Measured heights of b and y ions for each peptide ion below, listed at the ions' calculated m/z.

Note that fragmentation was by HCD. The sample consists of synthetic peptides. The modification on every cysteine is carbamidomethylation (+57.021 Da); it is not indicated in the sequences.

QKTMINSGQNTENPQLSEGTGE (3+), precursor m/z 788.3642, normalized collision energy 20
{148.0604, 41} "y(1)"
{205.0819, 100} "y(2)"
{306.1296, 23} "y(3)"
{363.1510, 27} "y(4)"
{492.1936, 23} "y(5)"
{551.7691, 11} "b(10)^2"
{579.2256, 43} "y(6)"
{602.2930, 9} "b(11)^2"
{666.8143, 21} "b(12)^2"
{692.3098, 16} "y(7)"
{723.8357, 53} "b(13)^2"
{820.3683, 7} "y(8)"
{836.3914, 16} "b(15)^2"
{892.9334, 46} "b(16)^2"
{917.4211, 40} "y(9)"
{936.4495, 12} "b(17)^2"
{1000.9708, 26} "b(18)^2"
{1029.4814, 20} "b(19)^2"
{1031.4640, 21} "y(10)"
{1080.0052, 38} "b(20)^2"
{1102.5310, 6} "b(10)"
{1108.5160, 15} "b(21)^2"

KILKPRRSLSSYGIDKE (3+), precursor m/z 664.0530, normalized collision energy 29
{148.0604, 34} "y(1)"
{242.1863, 3} "b(2)"
{276.1554, 22} "y(2)"
{355.2704, 1} "b(3)"
{391.1823, 8} "y(3)"
{627.8199, 2} "y(11)^2"
{715.4355, 2} "b(12)^2"
{743.9463, 17} "b(13)^2"
{800.4883, 30} "b(14)^2"
{858.0018, 100} "b(15)^2"
{874.9863, 9} "y(15)^2"
{922.0493, 15} "b(16)^2"
{931.5283, 6} "y(16)^2"

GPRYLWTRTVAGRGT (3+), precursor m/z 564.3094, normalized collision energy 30
{120.0655, 92} "y(1)"
{155.0815, 9} "b(2)"
{177.0870, 19} "y(2)"
{311.1826, 11} "b(3)"
{333.1881, 19} "y(3)"
{387.2083, 14} "b(6)^2"
{390.2096, 16} "y(4)"
{409.2356, 12} "y(8)^2"
{459.7594, 12} "y(9)^2"
{461.2467, 76} "y(5)"
{515.7827, 74} "b(8)^2"
{552.7991, 18} "y(10)^2"
{560.3151, 48} "y(6)"
{566.3065, 14} "b(9)^2"
{587.3300, 27} "b(5)"
{609.3411, 37} "y(11)^2"
{615.8408, 13} "b(10)^2"
{651.3593, 25} "b(11)^2"
{661.3628, 92} "y(7)"
{679.8701, 100} "b(12)^2"
{690.8727, 90} "y(12)^2"
{773.4093, 59} "b(6)"
{874.4570, 11} "b(7)"

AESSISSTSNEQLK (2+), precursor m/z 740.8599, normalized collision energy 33
{147.1128, 7} "y(1)"
{201.0870, 44} "b(2)"
{260.1969, 5} "y(2)"
{288.1190, 14} "b(3)"
{375.1510, 7} "b(4)"
{388.2554, 8} "y(3)"
{488.2351, 3} "b(5)"
{517.2980, 6} "y(4)"
{631.3409, 7} "y(5)"
{718.3730, 15} "y(6)"
{819.4207, 20} "y(7)"
{906.4527, 31} "y(8)"
{993.4847, 100} "y(9)"
{1106.5688, 17} "y(10)"
{1193.6008, 10} "y(11)"
{1280.6328, 11} "y(12)"

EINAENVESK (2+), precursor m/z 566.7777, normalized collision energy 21
{147.1128, 16} "y(1)"
{234.1448, 33} "y(2)"
{243.1339, 39} "b(2)"
{357.1768, 11} "b(3)"
{363.1874, 35} "y(3)"
{388.6929, 4} "y(7)^2"
{428.2140, 9} "b(4)"
{445.7143, 56} "y(8)^2"
{462.2558, 17} "y(4)"
{502.2564, 8} "y(9)^2"
{576.2988, 52} "y(5)"
{705.3414, 79} "y(6)"
{776.3785, 47} "y(7)"
{890.4214, 100} "y(8)"

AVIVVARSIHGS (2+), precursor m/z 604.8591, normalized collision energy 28
{106.0499, 2} "y(1)"
{163.0713, 2} "y(2)"
{171.1128, 37} "b(2)"
{284.1969, 59} "b(3)"
{300.1302, 49} "y(3)"
{383.2653, 29} "b(4)"
{398.7556, 2} "b(8)^2"
{413.2143, 3} "y(4)"
{413.7301, 7} "y(8)^2"
{455.2976, 1} "b(9)^2"
{463.2643, 31} "y(9)^2"
{482.3337, 7} "b(5)"
{500.2463, 6} "y(5)"
{519.8063, 100} "y(10)^2"
{523.8271, 92} "b(10)^2"
{552.3378, 34} "b(11)^2"
{553.3708, 1} "b(6)"
{569.3406, 11} "y(11)^2"
{656.3475, 11} "y(6)"
{709.4719, 5} "b(7)"
{727.3846, 38} "y(7)"
{796.5040, 6} "b(8)"
{826.4530, 56} "y(8)"
{909.5880, 60} "b(9)"
{925.5214, 54} "y(9)"
{1038.6055, 23} "y(10)"
{1046.6470, 1} "b(10)"

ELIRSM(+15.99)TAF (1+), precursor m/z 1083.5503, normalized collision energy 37
{166.0863, 10} "y(1)"
{237.1234, 7} "y(2)"
{243.1339, 100} "b(2)"
{356.2180, 18} "b(3)"
{512.3191, 77} "b(4)"
{599.3511, 18} "b(5)"

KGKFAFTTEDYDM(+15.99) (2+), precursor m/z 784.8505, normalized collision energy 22
{166.0532, 41} "y(1)"
{186.1237, 3} "b(2)"
{281.0802, 55} "y(2)"
{314.2187, 7} "b(3)"
{444.1435, 31} "y(3)"
{461.2871, 5} "b(4)"
{505.7689, 1} "b(9)^2"
{532.3242, 15} "b(5)"
{559.1705, 14} "y(4)"
{563.2824, 10} "b(10)^2"
{644.8140, 7} "b(11)^2"
{679.3926, 25} "b(6)"
{688.2131, 7} "y(5)"
{702.3275, 100} "b(12)^2"
{720.8030, 3} "y(12)^2"
{780.4403, 17} "b(7)"
{789.2607, 11} "y(6)"
{881.4880, 8} "b(8)"
{890.3084, 13} "y(7)"
{1010.5306, 14} "b(9)"
{1037.3768, 7} "y(8)"
{1108.4139, 3} "y(9)"
{1125.5575, 27} "b(10)"
{1255.4823, 2} "y(10)"
{1288.6208, 28} "b(11)"
{1383.5773, 1} "y(11)"
{1403.6478, 23} "b(12)"
{1440.5988, 6} "y(12)"

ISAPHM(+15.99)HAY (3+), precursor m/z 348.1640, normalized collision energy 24
{182.0812, 7} "y(1)"
{201.1234, 3} "b(2)"
{253.1183, 7} "y(2)"
{253.6397, 1} "b(5)^2"
{337.6394, 6} "y(5)^2"
{386.1658, 92} "y(6)^2"
{390.1772, 2} "y(3)"
{395.6869, 3} "b(7)^2"
{421.6843, 14} "y(7)^2"
{431.2054, 1} "b(8)^2"
{465.2003, 100} "y(8)^2"
{537.2126, 3} "y(4)"
{653.3076, 1} "b(6)"
{674.2715, 3} "y(5)"
{771.3243, 9} "y(6)"
{790.3665, 1} "b(7)"